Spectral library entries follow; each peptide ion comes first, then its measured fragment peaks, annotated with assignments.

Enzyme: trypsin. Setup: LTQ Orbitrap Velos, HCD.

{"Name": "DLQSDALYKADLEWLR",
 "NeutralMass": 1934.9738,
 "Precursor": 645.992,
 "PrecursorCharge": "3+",
 "x": [155.081, 158.218, 159.091, 160.559, 160.890, 169.134, 173.128, 173.367, 173.382, 175.119, 183.149, 186.089, 197.128, 199.180, 201.123, 217.083, 226.119, 258.654, 267.117, 272.172, 274.117, 288.203, 301.189, 343.179, 401.288, 421.183, 443.230, 489.278, 490.271, 515.246, 516.323, 568.272, 586.296, 587.357, 591.312, 597.316, 603.322, 614.311, 685.352, 699.377, 716.408, 734.419, 832.422, 854.447, 868.939, 879.424, 902.480, 905.940, 919.455, 1017.497, 1034.479, 1105.565, 1193.635, 1220.567, 1829.799, 1882.001],
 "I": [4, 4, 53, 4, 4, 5, 9, 6, 10, 21, 4, 10, 7, 6, 9, 4, 5, 5, 4, 10, 5, 8, 5, 6, 5, 5, 8, 22, 5, 6, 5, 5, 20, 8, 5, 12, 100, 17, 14, 11, 41, 8, 10, 6, 5, 5, 13, 5, 7, 9, 32, 6, 6, 6, 6, 5],
 "label": ["", "", "imm W", "", "", "", "", "", "", "y1", "", "", "", "", "a2", "", "", "", "", "", "", "y2", "", "", "", "", "y7-NH3++", "", "", "", "", "", "y4-NH3", "", "", "y9++", "y4", "", "", "y5-NH3", "y5", "", "", "y14++", "", "", "y7", "", "", "b9-NH3", "", "b10", "y9", "b11", "", ""]}
Confidence: fairly confident